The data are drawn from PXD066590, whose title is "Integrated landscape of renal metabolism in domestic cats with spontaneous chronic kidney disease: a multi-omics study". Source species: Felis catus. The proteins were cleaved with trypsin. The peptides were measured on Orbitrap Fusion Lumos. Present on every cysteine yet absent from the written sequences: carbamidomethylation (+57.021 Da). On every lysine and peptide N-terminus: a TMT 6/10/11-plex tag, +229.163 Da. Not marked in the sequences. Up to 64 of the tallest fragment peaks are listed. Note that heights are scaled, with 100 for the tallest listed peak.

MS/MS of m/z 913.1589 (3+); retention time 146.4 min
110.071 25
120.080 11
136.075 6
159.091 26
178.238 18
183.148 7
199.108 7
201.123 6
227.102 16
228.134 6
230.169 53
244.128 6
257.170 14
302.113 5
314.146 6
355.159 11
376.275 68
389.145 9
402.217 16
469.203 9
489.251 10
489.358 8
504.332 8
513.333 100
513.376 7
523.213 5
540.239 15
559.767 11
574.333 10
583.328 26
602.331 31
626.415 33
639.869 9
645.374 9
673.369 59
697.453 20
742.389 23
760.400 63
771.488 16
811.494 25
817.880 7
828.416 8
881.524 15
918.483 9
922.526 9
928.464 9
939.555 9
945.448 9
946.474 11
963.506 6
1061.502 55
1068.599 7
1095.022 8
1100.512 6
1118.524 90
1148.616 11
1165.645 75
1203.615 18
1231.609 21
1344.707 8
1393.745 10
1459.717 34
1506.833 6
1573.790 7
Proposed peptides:
* GDSLASWDGILDLPEQNAIHK	0.99
Formula: C116[13C]8H195N29[15N]2O38
Theoretical neutral mass: 2736.4488 Da
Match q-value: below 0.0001
Precursor neutral mass: 2736.455 Da
Order taken from the database: G1-D2
Ions assigned: 110.071 = imm(H) | 159.091 = imm(W) | 199.108 = internal PE-CO | 201.123 = internal SL | 227.102 = internal PE | 230.169 = whole tag | 257.170 = y(2)++ | 302.113 = internal WD | 314.146 = internal QNA | 355.159 = internal PEQ | 376.275 = y(1)+ | 389.145 = internal SWD | 402.217 = b(2)+ | 469.203 = internal PEQN | 489.251 = b(3)+ | 513.333 = y(2)+ | 540.239 = internal PEQNA | 574.333 = a(4)+ | 583.328 = y(8)++ | 602.331 = b(4)+ | 626.415 = y(3)+ | 639.869 = y(9)++ | 645.374 = a(5)+ | 673.369 = b(5)+ | 697.453 = y(4)+ | 742.389 = b(6)-H2O+ | 760.400 = b(6)+ | 811.494 = y(5)+ | 918.483 = a(7)+ | 922.526 = y(6)-NH3+ | 928.464 = b(7)-H2O+ | 939.555 = y(6)+ | 946.474 = b(7)+ | 1061.502 = b(8)+ | 1068.599 = y(7)+ | 1100.512 = b(9)-H2O+ | 1118.524 = b(9)+ | 1148.616 = y(8)-NH3+ | 1165.645 = y(8)+ | 1203.615 = a(10)+ | 1231.609 = b(10)+ | 1344.707 = b(11)+ | 1393.745 = y(10)+ | 1459.717 = b(12)+ | 1506.833 = y(11)+